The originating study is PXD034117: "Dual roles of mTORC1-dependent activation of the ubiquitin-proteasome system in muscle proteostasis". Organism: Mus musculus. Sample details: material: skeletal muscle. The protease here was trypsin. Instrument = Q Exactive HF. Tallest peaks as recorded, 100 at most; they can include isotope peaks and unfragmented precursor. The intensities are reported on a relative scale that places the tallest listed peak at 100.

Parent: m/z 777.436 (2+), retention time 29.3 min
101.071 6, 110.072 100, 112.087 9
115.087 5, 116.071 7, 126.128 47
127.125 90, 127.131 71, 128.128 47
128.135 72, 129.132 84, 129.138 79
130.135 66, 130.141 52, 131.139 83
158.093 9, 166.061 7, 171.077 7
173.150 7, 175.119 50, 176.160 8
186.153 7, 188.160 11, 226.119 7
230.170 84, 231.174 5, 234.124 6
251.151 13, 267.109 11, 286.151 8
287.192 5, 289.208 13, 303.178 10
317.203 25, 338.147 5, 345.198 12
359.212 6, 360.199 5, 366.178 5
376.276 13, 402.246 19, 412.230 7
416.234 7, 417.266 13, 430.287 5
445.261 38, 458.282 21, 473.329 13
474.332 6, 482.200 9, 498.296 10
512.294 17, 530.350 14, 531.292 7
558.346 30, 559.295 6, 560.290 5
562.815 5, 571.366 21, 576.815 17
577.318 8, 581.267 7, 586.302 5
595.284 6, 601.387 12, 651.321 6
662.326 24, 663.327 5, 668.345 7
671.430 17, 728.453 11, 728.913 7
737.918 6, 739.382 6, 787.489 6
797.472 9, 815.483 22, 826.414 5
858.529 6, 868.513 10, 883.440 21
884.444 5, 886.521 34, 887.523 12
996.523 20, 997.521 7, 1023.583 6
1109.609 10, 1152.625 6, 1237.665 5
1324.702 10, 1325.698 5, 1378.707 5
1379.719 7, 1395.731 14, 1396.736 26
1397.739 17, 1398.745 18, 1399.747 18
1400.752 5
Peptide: [TMT6plex]-SQLLGSAHEVQR
Estimated confidence: almost certain
Not ruled out: nothing close
Molecular formula: C63[13C]4H113N20[15N]O21; Bonds covered: 11 of 11; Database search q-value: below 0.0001; From protein: Spectrin alpha chain, non-erythrocytic 1 (Sptan1, P16546); Residues the ladder does not order: none
Matched peaks: imm. Q = 101.071, imm. H = 110.072, imm. R-NH3 = 112.087, reporter = 126.128, reporter = 127.125, reporter = 127.131, reporter = 128.128, reporter = 128.135, reporter = 129.132, reporter = 129.138, reporter = 130.135, reporter = 130.141, reporter = 131.139, y1-NH3+ = 158.093, y1+ = 175.119, whole tag = 230.170, whole tag isotope = 231.174, HE internal = 267.109, y2-NH3+ = 286.151, a1+ = 289.208, y2+ = 303.178, b1+ = 317.203, AHE internal = 338.147, HEV internal = 366.178, y3+ = 402.246, a2+ = 417.266, b2+ = 445.261, b8++ = 512.294, a3+ = 530.350, y4+ = 531.292, b3+ = 558.346, b9++ = 576.815, b9++ isotope = 577.318, y5-NH3+ = 651.321, y5+ = 668.345, b4+ = 671.430, b5+ = 728.453, y6+ = 739.382, a6+ = 787.489, b6-H2O+ = 797.472, b6+ = 815.483, y7+ = 826.414, a7+ = 858.529, b7-H2O+ = 868.513, y8+ = 883.440, y8+ isotope = 884.444, b7+ = 886.521, b7+ isotope = 887.523, y9+ = 996.523, y9+ isotope = 997.521, b8+ = 1023.583, y10+ = 1109.609, b9+ = 1152.625, y11+ = 1237.665